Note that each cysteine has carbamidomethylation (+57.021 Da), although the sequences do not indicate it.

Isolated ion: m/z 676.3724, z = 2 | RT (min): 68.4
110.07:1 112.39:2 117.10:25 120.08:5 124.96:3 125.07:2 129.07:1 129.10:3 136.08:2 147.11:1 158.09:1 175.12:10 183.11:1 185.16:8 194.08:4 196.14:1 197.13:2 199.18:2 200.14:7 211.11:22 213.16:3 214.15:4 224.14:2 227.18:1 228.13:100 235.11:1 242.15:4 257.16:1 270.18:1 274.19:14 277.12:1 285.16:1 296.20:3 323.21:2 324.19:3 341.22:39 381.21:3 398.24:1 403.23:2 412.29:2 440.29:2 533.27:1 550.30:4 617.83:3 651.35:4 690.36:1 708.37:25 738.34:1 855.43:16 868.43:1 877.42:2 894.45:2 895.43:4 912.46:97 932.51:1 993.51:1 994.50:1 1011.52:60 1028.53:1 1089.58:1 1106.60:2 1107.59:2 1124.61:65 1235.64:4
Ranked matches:
- VQLVGFGTFEVR [0.99]
PTMs: none
Calculated monoisotopic mass: 1350.7296 Da
Error: +0.5 ppm
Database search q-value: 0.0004
Order not fixed by the main ion series: V1-Q2
Annotated peaks: 120.08 imm F; 158.09 y1-NH3; 175.12 y1; 185.16 internal LV-CO; 200.14 a2; 211.11 b2-NH3; 213.16 internal LV; 214.15 internal QL-CO; 228.13 b2; 242.15 internal QL; 257.16 y2-NH3; 270.18 internal LVG; 274.19 y2; 277.12 internal FE; 323.21 b3-H2O; 324.19 b3-NH3; 341.22 b3; 398.24 internal QLVG; 403.23 y3; 412.29 a4; 440.29 b4; 533.27 y4-NH3; 550.30 y4; 617.83 y11-H2O^2; 651.35 y5; 690.36 y6-H2O; 708.37 y6; 855.43 y7; 894.45 y8-H2O; 895.43 y8-NH3; 912.46 y8; 993.51 y9-H2O; 994.50 y9-NH3; 1011.52 y9; 1106.60 y10-H2O; 1107.59 y10-NH3; 1124.61 y10; 1235.64 y11-NH3

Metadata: The protease here was trypsin. Measured on Orbitrap Exploris 480 (HCD).